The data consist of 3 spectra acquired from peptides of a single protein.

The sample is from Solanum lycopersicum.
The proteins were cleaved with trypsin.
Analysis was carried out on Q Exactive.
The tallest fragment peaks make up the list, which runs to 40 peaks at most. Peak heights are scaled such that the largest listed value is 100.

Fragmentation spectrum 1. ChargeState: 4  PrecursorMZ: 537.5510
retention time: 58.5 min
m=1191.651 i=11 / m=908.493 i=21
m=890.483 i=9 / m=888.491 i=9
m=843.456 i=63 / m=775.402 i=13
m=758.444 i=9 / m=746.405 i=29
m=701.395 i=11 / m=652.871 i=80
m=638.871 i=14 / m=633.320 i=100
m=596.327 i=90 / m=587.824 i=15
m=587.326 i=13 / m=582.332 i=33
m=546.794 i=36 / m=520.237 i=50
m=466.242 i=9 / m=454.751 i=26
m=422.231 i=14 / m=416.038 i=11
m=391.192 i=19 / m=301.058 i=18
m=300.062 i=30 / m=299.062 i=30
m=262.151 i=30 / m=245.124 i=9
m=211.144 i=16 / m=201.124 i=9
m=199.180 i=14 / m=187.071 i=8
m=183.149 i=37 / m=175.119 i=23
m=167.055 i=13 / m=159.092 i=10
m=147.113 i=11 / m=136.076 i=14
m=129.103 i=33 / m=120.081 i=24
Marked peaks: 175.119 y1 +R, 262.151 y2 +S, 391.192 y3 +E, 520.237 y4 +E, 633.320 y5 +I, 746.405 y6 +I, 843.456 y7 +P, 422.231 y7 2+, 908.493 b8, 454.751 b8 2+, 546.794 b10 2+ +PS, 1191.651 b11 +V, 596.327 b11 2+, 652.871 b12 2+ +L, 701.395 b13 2+ +P, 245.124 y2-NH3, 890.483 b8-H2O, 587.326 b11-H2O 2+, 183.149 int LP-CO, 187.071 int GE, 211.144 int LP, 466.242 int PRPD, 587.824 b11-H2O 2+ iso1
Sequence: KGEKPRPDPSVLPIIEESR [almost certain]

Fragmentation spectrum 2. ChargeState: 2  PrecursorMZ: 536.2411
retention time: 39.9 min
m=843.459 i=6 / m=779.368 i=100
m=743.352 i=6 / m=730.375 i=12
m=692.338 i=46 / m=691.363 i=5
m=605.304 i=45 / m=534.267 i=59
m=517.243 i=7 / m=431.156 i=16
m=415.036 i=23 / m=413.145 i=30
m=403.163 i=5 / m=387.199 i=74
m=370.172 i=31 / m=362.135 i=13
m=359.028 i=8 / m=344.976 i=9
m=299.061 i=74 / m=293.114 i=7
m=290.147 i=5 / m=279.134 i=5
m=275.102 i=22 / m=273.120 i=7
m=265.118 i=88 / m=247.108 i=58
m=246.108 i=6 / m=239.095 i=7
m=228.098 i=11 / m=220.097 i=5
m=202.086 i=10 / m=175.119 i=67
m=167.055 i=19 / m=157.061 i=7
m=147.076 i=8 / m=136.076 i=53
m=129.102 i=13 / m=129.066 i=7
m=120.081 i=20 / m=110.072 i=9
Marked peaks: 175.119 y1 +R, 290.147 y2 +D, 387.199 y3 +P, 534.267 y4 +F, 605.304 y5 +A, 692.338 y6 +S, 779.368 y7 +S, 293.114 b2 +EY, 273.120 y2-NH3, 370.172 y3-NH3, 517.243 y4-NH3, 275.102 b2-H2O, 362.135 b3-H2O, 265.118 a2, 228.098 int SSA-H2O, 246.108 int SSA, 120.081 immonium F, 136.076 immonium Y
Sequence: EYSSAFPDR [almost certain]

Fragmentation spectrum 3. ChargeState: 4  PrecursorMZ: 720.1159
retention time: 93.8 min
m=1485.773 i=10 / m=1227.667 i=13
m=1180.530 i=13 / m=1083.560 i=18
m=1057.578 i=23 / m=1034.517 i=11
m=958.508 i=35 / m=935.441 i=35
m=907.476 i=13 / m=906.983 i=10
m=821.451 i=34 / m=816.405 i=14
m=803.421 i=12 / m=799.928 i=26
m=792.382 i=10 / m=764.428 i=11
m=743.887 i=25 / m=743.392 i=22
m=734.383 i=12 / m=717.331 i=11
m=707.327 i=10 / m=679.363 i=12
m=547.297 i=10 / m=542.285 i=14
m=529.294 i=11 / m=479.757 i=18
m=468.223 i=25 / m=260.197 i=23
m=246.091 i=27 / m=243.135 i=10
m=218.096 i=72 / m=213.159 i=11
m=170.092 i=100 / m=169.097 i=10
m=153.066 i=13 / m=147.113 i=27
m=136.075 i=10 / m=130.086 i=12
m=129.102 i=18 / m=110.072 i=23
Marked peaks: 147.113 y1 +K, 260.197 y2 +L, 764.428 y7, 821.451 y8 +G, 958.508 y9 +H, 479.757 y9 2+, 1057.578 y10 +V, 529.294 y10 2+, 1227.667 y12 +GI, 1485.773 y14 +EE, 743.392 y14 2+, 799.928 y15 2+ +I, 906.983 y17 2+ +DV, 246.091 b2 +NM, 792.382 b7, 1180.530 b10 +C(+57.02)LD, 129.102 y1-H2O, 130.086 y1-NH3, 734.383 y14-H2O 2+, 1034.517 y19-H2O 2+, 218.096 a2, 213.159 int VI, 243.135 int IE, 547.297 int PQHLA, 707.327 int PQHLAC(+57.02), 110.072 immonium H, 136.075 immonium Y, 743.887 y14 2+ iso1
Sequence: NMPQHLAC(+57.02)LDVIEEGIVHGGYNGILK [almost certain]

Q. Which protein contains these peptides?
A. Uncharacterized protein (LOC101252256, A0A3Q7J365).

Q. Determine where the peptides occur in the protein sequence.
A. NMPQHLACLDVIEEGIVHGGYNGILK (240-265), EYSSAFPDR (549-557), KGEKPRPDPSVLPIIEESR (586-604).

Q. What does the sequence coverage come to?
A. Coverage by residue: 54 of 724 (7%).